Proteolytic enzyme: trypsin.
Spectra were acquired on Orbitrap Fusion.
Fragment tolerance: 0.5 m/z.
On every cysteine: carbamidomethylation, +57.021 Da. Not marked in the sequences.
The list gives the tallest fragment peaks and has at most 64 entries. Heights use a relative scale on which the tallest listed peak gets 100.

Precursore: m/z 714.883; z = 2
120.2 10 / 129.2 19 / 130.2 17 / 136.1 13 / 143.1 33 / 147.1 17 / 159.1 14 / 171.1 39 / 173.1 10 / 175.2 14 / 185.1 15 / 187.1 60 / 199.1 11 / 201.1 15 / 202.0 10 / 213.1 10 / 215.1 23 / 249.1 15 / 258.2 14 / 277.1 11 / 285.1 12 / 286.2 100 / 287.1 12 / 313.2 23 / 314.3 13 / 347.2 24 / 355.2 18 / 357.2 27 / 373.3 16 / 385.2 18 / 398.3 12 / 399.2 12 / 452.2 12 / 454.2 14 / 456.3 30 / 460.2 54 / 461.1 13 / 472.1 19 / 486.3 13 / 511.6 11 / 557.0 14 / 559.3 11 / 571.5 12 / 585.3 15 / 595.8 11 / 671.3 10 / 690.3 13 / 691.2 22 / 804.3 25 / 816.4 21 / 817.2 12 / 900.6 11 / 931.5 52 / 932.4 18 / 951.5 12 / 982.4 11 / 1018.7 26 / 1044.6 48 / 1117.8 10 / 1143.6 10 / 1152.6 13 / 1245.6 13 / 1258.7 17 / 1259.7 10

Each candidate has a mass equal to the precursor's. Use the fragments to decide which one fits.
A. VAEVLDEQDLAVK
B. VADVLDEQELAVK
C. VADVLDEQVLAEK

Pick C, VADVLDEQVLAEK. Matched b and y fragment ions: 4 for A, 10 for B and 12 for C.

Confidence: near certain
Labelled peaks: y1-H2O at 129.2 | a2 at 143.1 | y1 at 147.1 | b2 at 171.1 | a3 or y2-H2O at 258.2 | b3 at 286.2 | y3 at 347.2 | a4 at 357.2 | b4 at 385.2 | y4 at 460.2 | y4 13C at 461.1 | y5 at 559.3 | a6 at 585.3 | y7 at 816.4 | y7 13C at 817.2 | y8 at 931.5 | y8 13C at 932.4 | b9-H2O at 951.5 | y9 at 1044.6 | y10 at 1143.6 | y11 at 1258.7 | y11 13C at 1259.7